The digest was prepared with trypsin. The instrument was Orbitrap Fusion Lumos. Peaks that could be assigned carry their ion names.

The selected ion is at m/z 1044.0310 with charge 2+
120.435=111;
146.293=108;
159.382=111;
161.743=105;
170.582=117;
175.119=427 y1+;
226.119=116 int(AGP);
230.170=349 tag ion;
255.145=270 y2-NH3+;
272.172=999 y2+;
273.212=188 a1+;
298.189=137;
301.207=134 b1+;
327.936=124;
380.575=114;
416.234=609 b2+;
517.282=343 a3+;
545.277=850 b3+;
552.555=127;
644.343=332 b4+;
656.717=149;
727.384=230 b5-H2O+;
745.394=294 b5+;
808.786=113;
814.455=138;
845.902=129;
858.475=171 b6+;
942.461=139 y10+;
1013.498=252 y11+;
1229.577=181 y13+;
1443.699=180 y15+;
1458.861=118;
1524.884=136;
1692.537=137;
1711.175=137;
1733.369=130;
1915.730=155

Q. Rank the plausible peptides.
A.
1) [TMT6plex]-ADEVTLSEAGSTAGPAEPR - 0.99